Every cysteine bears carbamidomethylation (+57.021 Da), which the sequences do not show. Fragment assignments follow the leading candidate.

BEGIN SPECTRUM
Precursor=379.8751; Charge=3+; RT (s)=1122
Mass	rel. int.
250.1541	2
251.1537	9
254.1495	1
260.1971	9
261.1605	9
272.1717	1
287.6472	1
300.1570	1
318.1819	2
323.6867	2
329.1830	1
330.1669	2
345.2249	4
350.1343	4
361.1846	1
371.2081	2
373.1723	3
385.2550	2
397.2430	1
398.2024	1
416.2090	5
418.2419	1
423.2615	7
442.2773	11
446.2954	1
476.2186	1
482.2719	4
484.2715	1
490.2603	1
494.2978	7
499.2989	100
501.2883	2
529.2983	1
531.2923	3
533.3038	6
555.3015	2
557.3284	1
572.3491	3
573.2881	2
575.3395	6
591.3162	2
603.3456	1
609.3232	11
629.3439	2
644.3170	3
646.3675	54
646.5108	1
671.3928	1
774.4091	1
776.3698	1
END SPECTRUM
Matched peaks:
260.1971 → y2
329.1830 → b3
398.2024 → b4-H2O
416.2090 → b4
423.2615 → y3
494.2978 → y4
529.2983 → b5
591.3162 → y5-H2O
609.3232 → y5
644.3170 → b6
Likeliest peptide: AKESLDAYLK (prob. 99%)
PTMs: none
Molecular formula: C51H84N12O17
Error: -3.7 ppm
Cleavages seen: 6 of 9
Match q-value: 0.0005
Taxon: Myxococcus xanthus
Precursor neutral mass: 1136.603 Da
Another precursor seems to contribute: IFGPVAR (2+, m/z 380.23): b2 261.1605, b3 318.1819, y3 345.2249, y4 442.2773, y5 499.2989, y6 646.3675

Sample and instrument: The sample was obtained from Myxococcus xanthus DK 1622. The sample was digested using trypsin. Fragmentation by HCD; spectra measured on Orbitrap Exploris 480.